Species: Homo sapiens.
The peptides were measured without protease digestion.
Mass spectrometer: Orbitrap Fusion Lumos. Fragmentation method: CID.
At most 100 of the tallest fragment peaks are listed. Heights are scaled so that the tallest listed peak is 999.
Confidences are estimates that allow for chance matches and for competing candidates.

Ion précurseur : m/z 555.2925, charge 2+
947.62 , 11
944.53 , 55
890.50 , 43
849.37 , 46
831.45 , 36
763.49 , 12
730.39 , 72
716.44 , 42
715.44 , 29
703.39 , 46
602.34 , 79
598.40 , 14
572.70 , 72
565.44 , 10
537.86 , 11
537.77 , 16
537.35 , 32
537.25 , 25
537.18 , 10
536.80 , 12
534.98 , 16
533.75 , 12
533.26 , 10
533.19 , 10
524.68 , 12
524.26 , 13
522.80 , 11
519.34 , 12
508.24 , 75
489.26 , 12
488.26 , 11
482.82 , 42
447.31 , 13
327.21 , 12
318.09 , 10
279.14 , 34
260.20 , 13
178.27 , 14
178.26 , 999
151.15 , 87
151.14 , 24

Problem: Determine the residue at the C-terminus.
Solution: M = methionine.

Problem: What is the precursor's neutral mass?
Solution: 1108.570 Da, calculated as (m/z − 1.00728) × 2.

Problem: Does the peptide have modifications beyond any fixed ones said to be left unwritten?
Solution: Yes, this peptide carries oxidation on M9.

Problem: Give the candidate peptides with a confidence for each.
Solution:
- GRQFLTQLM(ox) (prob. 0.99)

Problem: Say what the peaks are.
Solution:
b5: 602.34
y4: 508.24
b8: 944.53
b6: 703.39
b7: 831.45
y2: 279.14
b4: 489.26

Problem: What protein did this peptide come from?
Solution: Splicing factor 3A subunit 1 (SF3A1, Q15459), residues 178 to 186.